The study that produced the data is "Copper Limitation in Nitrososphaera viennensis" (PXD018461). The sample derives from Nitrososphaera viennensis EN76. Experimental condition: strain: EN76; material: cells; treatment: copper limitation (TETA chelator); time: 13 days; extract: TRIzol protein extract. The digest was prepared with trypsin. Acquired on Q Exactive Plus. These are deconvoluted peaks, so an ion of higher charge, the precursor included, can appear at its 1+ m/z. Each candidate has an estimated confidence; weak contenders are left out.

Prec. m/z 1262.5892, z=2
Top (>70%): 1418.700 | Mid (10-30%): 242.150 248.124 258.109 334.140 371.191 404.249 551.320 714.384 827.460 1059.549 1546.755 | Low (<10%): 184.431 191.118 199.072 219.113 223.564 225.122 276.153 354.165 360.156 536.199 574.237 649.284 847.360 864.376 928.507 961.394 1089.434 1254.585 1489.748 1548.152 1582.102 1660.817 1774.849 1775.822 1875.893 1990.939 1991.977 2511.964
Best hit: IQEYDTNNGAPFDMTIYFKEK
Reliability: almost certain
Formula: C114H166N26O37S
Explained intensity: 81%
Backbone bonds with an ion: 16 of 20
Protein's organism: Nitrososphaera viennensis
Neutral mass: 2523.164 Da
Residues whose order the peaks leave open: I1-Q2, P11-D13, E20-K21
Marked peaks: b_2-NH3 at 225.122, b_2 at 242.150, internal-QE at 258.109, y_2 at 276.153, b_3-NH3 at 354.165, internal-PFD at 360.156, b_3 at 371.191, y_3 at 404.249, internal-QEYD at 536.199, y_4 at 551.320, b_5 at 649.284, y_5 at 714.384, y_6 at 827.460, b_7-NH3 at 847.360, b_7 at 864.376, y_7 at 928.507, b_8-NH3 at 961.394, y_8 at 1059.549, b_10-NH3 at 1089.434, y_11 at 1418.700, y_12 at 1489.748, y_13 at 1546.755, y_14 at 1660.817, y_15 at 1774.849, y_16 at 1875.893, y_17 at 1990.939